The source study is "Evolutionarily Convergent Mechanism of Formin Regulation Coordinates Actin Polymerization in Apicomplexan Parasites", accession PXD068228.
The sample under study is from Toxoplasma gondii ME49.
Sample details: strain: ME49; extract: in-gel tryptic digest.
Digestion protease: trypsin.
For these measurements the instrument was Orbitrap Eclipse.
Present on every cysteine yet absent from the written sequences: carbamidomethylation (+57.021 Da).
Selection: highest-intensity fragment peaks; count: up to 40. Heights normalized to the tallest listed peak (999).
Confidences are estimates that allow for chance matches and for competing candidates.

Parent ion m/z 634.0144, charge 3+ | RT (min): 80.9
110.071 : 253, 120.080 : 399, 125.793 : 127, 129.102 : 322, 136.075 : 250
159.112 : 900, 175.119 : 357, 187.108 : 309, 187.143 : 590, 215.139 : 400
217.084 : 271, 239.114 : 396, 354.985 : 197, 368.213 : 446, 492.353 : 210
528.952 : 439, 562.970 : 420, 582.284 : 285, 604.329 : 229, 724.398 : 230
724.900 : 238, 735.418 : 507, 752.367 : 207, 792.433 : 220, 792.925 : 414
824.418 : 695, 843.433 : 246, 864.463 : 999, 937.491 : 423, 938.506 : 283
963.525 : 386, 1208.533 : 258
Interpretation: TLTHELELVEGLKFDR (prob. 90%)
Modified residues: none; From protein: Heat shock protein HSP60 (HSP60, A0A125YNH2); Taxon: Toxoplasma gondii; Measured neutral mass: 1899.021 Da; Order not fixed by the main ion series: T1-L2, L6-E7, G11-D15
Peak labels: 175.119 = y1; 735.418 = y6; 368.213 = y6²⁺; 864.463 = y7; 963.525 = y8; 724.398 = y12²⁺; 792.925 = y13²⁺; 528.952 = y13³⁺; 843.433 = y14²⁺; 215.139 = b2; 582.284 = b5; 824.418 = b7; 937.491 = b8; 187.143 = a2; 239.114 = internal TH; 110.071 = H immonium; 120.080 = F immonium; 724.900 = y12²⁺ iso1